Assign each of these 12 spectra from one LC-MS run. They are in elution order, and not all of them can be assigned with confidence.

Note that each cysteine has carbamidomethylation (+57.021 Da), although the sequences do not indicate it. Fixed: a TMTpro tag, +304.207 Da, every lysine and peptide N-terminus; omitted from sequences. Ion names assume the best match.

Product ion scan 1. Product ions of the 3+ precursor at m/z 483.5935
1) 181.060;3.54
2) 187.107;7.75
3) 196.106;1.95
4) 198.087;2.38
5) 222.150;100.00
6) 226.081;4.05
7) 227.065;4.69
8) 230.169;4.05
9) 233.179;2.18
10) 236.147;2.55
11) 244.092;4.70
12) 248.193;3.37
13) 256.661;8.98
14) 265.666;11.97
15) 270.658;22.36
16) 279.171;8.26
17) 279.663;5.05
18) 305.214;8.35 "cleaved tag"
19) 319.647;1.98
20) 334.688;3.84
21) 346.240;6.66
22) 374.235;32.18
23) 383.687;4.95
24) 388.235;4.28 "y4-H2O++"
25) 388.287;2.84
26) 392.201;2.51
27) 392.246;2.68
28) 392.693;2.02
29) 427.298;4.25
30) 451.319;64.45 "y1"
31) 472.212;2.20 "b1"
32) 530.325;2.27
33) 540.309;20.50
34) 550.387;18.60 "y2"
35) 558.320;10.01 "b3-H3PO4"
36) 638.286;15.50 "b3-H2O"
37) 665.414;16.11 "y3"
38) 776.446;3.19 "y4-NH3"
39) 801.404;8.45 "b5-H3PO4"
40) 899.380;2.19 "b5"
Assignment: S(ph)PSQDVK
Confidence: 99%
Molecular formula: C47[13C]14H104N11[15N]4O22P
Precursor error: +1.2 ppm
Bonds covered: 4 of 6
Residues whose order the peaks leave open: P2-Q4

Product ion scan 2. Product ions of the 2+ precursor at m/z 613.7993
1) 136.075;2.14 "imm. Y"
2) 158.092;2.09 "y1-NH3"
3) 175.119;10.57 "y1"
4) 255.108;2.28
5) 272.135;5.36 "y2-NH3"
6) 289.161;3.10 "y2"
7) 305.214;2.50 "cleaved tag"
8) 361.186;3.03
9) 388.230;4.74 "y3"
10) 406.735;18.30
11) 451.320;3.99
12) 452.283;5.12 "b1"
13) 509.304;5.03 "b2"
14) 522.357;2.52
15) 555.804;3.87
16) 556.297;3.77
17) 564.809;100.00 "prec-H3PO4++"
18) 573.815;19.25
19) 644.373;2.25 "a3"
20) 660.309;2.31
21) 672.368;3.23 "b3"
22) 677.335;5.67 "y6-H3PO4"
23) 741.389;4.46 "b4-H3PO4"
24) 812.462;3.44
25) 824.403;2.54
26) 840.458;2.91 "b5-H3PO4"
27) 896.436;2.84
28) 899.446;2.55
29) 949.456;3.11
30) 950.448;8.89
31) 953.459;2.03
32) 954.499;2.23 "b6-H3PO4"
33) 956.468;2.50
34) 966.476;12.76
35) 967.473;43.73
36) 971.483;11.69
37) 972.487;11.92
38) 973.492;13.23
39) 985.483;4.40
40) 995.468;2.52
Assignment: FGYS(ph)VNR
Confidence: 99%
Molecular formula: C46[13C]7H81N12[15N]2O17P
Precursor error: +1.9 ppm
Bonds covered: 6 of 6
Organism: Homo sapiens
Residues whose order the peaks leave open: none

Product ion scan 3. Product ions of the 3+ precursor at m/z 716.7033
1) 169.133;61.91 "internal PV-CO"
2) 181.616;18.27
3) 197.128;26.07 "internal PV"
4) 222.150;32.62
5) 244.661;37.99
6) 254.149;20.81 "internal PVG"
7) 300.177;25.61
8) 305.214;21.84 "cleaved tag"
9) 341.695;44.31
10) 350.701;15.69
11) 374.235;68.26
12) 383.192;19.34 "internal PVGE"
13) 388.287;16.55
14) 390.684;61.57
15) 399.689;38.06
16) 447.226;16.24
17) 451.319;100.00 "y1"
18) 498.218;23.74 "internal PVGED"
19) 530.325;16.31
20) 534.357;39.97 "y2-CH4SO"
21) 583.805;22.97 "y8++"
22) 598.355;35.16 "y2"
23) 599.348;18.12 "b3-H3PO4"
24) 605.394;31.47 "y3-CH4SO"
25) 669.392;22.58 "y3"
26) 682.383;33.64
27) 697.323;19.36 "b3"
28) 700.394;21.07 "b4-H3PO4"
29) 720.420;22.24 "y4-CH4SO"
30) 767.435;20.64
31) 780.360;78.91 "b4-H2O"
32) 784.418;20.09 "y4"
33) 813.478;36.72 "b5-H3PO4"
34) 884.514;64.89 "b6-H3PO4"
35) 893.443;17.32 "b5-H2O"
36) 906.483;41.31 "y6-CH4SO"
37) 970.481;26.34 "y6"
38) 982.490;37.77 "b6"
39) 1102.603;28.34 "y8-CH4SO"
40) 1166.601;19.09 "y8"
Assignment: S(ph)PQTLAPVGEDAM(ox)K
Confidence: 99%
Molecular formula: C77[13C]14H153N18[15N]4O32PS
Precursor error: +2.3 ppm
Bonds covered: 7 of 13
Organism: Homo sapiens
Residues whose order the peaks leave open: S1-Q3, T4-A6, P7-V8, G9-E10

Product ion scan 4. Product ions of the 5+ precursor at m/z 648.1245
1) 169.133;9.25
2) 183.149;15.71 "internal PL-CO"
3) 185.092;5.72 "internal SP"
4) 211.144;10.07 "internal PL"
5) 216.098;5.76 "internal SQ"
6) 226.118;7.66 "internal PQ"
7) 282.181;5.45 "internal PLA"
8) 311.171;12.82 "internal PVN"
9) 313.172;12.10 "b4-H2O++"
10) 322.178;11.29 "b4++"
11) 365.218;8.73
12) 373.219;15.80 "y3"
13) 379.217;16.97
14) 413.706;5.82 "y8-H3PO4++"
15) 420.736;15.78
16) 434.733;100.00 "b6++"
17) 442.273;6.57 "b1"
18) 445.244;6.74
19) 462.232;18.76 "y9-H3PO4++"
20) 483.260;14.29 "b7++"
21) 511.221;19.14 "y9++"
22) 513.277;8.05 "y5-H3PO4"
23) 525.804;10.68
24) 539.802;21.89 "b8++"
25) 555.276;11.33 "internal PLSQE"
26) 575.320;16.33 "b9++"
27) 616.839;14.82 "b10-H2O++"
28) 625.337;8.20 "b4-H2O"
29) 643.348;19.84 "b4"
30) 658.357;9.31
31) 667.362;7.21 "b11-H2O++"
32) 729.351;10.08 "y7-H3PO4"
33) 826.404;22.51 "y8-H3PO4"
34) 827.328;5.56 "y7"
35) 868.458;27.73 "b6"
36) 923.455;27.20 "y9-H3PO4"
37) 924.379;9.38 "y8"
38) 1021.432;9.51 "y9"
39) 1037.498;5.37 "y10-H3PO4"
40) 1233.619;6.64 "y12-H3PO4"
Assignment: HGGSPQPLATTPLSQEPVNPPSEAS(ph)PTR
Confidence: 85%
Molecular formula: C130[13C]7H220N37[15N]2O49P
Precursor error: +0.8 ppm
Bonds covered: 10 of 27
Organism: Homo sapiens
Residues whose order the peaks leave open: G2-S4, P5-Q6, T10-N19, S22-S25, P26-R28

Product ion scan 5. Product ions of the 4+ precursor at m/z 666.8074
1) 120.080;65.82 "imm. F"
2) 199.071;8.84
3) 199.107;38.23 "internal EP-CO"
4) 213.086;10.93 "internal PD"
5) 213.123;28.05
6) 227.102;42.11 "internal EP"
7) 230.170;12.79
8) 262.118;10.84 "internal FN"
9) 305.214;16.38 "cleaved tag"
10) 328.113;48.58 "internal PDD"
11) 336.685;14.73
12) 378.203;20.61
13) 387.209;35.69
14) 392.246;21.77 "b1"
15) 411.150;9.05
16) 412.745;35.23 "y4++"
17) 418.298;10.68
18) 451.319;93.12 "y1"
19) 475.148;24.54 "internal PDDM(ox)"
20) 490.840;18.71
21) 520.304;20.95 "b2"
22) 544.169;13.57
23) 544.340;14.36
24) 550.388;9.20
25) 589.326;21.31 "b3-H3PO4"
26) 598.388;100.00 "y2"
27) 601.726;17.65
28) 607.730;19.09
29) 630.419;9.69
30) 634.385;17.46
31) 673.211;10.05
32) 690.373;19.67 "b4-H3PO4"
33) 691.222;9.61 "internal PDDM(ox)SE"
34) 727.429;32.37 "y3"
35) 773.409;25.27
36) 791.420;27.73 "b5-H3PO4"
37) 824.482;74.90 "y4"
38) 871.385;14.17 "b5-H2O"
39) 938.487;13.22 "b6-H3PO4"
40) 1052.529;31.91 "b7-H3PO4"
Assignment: SQS(ph)TTFNPDDM(ox)SEPEFK
Confidence: 90%
Molecular formula: C99[13C]14H173N22[15N]4O43PS
Precursor error: +1.7 ppm
Bonds covered: 6 of 16
Organism: Homo sapiens
Residues whose order the peaks leave open: S3-E13

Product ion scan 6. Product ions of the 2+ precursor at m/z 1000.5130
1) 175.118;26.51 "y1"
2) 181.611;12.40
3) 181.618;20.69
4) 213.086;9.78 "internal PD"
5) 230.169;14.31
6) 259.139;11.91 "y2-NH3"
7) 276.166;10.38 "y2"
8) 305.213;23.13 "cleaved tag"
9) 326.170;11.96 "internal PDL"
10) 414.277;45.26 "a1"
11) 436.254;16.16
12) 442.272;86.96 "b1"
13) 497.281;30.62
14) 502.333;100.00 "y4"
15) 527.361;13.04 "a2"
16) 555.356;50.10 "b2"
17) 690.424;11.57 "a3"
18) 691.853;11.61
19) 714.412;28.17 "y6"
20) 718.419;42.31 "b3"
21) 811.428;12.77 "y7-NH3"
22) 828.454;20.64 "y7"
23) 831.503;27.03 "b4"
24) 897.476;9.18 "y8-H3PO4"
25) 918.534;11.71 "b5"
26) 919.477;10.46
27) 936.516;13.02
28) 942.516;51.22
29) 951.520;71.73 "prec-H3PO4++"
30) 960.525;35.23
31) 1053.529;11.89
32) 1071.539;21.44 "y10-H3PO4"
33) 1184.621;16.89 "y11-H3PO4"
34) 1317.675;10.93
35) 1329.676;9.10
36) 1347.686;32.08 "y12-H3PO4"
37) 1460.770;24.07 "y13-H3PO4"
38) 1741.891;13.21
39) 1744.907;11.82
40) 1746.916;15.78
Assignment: HLYISSS(ph)NPDLITR
Confidence: 95%
Molecular formula: C79[13C]7H140N21[15N]2O29P
Precursor error: +0.7 ppm
Bonds covered: 10 of 13
Organism: Homo sapiens
Residues whose order the peaks leave open: S6-S7, P9-D10

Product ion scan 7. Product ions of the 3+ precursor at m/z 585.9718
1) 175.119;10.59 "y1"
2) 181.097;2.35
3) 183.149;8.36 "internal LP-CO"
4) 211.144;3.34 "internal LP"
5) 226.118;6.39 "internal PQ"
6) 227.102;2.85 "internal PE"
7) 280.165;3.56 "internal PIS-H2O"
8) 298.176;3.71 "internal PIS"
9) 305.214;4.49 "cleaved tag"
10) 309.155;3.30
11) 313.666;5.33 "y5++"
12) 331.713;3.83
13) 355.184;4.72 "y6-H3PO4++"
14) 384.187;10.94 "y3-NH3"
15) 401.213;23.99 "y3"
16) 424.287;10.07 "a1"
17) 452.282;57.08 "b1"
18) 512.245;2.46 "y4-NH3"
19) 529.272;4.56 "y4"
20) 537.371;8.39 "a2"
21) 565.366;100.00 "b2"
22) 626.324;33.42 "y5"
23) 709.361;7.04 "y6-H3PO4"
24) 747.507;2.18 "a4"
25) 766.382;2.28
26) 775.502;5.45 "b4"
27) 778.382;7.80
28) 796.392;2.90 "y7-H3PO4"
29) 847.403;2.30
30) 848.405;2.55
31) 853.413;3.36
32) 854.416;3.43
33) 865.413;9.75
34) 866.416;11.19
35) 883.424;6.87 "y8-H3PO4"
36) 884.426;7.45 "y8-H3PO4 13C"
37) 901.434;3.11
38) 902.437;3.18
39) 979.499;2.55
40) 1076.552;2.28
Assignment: FLPISST(ph)PQPER
Confidence: 95%
Molecular formula: C70[13C]7H124N17[15N]2O25P
Precursor error: +0.4 ppm
Bonds covered: 7 of 11
Organism: Homo sapiens
Residues whose order the peaks leave open: P3-I4, S5-T7, P10-E11

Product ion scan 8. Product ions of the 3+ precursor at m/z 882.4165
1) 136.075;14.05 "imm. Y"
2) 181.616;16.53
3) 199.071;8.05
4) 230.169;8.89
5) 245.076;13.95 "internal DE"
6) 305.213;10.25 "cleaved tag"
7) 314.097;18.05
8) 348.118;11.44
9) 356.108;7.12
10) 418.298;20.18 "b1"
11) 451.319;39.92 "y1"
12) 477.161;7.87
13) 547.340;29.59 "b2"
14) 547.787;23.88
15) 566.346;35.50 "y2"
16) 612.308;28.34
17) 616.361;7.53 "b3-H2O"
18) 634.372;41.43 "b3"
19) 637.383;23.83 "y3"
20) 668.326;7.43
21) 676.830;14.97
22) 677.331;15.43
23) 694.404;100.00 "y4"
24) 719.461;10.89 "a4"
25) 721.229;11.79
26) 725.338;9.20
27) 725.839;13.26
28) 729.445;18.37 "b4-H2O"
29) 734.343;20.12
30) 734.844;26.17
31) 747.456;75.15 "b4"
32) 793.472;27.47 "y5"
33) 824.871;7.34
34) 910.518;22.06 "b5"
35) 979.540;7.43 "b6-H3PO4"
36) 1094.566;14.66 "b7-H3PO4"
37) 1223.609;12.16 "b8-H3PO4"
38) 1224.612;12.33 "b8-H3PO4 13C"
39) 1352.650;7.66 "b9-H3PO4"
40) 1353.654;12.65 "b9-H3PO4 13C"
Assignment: LESLYS(ph)DEEDESAVGADK
Confidence: 99%
Molecular formula: C97[13C]14H176N21[15N]4O46P
Precursor error: -0.5 ppm
Bonds covered: 10 of 17
Organism: Homo sapiens
Residues whose order the peaks leave open: S6-A13

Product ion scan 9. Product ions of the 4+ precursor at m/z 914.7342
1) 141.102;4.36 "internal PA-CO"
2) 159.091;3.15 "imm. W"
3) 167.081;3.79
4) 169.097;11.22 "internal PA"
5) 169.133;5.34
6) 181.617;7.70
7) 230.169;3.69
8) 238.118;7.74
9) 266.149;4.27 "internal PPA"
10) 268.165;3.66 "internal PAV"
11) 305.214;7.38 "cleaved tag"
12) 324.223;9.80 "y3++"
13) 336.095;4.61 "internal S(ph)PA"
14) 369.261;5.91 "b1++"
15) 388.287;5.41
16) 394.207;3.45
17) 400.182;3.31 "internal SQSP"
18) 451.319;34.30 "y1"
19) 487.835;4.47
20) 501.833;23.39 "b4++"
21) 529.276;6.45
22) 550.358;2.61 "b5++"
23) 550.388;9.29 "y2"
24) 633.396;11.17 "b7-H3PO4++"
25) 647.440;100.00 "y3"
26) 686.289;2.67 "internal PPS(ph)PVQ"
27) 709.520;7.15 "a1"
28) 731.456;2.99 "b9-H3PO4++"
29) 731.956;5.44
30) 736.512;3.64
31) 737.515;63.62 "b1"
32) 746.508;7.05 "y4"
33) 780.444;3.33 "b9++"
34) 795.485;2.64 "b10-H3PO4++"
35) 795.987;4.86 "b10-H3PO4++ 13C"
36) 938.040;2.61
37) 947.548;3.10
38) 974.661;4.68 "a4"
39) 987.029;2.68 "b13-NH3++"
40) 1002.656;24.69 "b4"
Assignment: KPPAPPS(ph)PVQSQSPSTNWS(ph)PAVPVK
Confidence: 50%
Alternatives: KPPAPPS(ph)PVQSQS(ph)PSTNWSPAVPVK (confidence 30%); KPPAPPS(ph)PVQSQSPS(ph)TNWSPAVPVK (confidence 5%)
Too few site-determining ions to place the modification firmly.
Organism: Homo sapiens

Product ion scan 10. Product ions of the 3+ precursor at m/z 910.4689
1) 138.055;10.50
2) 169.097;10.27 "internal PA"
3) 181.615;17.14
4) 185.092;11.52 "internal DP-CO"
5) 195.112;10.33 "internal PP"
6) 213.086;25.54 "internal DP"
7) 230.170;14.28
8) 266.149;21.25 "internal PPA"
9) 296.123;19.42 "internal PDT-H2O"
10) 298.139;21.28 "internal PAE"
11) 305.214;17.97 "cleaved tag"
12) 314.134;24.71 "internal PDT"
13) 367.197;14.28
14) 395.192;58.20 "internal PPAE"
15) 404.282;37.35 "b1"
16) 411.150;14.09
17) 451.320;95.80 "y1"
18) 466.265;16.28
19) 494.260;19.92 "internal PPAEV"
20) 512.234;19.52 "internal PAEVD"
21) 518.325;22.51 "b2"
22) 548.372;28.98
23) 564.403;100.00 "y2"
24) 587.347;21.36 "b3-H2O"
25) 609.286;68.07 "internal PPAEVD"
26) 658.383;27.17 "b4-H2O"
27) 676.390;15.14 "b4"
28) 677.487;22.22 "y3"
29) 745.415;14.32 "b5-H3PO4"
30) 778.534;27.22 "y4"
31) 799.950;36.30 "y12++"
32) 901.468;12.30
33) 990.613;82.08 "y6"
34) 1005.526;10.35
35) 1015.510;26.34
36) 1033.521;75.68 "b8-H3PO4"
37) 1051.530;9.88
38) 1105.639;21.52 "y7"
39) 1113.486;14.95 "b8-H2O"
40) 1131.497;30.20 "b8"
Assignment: VNSAS(ph)SSNPPAEVDPDTILK
Confidence: 50%
Alternatives: VNSASS(ph)SNPPAEVDPDTILK (confidence 25%); VNS(ph)ASSSNPPAEVDPDTILK (confidence 20%)
Too few site-determining ions to place the modification firmly.
Organism: Homo sapiens

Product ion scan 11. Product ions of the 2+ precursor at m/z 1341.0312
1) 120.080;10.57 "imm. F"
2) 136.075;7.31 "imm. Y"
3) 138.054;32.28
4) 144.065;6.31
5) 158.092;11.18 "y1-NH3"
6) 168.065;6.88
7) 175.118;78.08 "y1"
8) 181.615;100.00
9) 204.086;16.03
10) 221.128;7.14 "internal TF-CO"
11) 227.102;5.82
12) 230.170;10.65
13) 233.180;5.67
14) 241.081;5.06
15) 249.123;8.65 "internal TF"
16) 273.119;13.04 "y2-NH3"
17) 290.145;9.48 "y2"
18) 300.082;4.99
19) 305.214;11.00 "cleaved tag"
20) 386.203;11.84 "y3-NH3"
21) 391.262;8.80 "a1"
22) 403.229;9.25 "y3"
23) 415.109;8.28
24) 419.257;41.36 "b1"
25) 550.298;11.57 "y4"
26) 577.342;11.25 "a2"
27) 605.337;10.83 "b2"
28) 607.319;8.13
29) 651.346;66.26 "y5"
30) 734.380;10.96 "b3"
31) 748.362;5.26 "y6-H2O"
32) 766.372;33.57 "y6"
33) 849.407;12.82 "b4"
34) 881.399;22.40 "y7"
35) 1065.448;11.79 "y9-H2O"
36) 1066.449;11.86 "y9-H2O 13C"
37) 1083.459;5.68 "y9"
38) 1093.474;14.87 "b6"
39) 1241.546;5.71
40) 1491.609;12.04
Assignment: NWEDEDFY(ph)DSDDDTFLDR
Confidence: 60%
Alternatives: NWEDEDFYDS(ph)DDDTFLDR (confidence 40%)
Too few site-determining ions to place the modification firmly.
Organism: Homo sapiens

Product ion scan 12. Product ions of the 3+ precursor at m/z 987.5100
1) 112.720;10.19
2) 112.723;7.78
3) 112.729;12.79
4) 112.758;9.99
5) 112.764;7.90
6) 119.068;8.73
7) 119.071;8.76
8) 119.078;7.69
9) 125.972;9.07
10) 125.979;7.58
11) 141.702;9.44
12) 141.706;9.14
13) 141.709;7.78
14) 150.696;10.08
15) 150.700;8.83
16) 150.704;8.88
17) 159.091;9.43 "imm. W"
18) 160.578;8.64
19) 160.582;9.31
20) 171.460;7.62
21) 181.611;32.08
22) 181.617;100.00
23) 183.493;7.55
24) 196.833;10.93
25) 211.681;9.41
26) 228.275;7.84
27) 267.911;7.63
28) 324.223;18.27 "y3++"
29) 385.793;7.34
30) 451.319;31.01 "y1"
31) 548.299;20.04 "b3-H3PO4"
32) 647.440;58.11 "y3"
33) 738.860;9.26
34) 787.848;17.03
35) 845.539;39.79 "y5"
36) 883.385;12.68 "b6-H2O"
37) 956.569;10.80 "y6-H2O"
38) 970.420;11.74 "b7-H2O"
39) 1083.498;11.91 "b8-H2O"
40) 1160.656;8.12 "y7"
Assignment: SSS(ph)PSASLTENELLWEPTPVK
Confidence: 70%
Alternatives: SS(ph)SPSASLTENELLWEPTPVK (confidence 15%)
Too few site-determining ions to place the modification firmly.
Organism: Homo sapiens

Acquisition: This sample is of Homo sapiens origin. Recorded for this sample: strain: RPE1; material: cells; tmt mix: wild type and Cdh1 mutant, barasertib and untreated. Proteins were digested with trypsin. Instrument: Orbitrap Eclipse (fragmentation by HCD).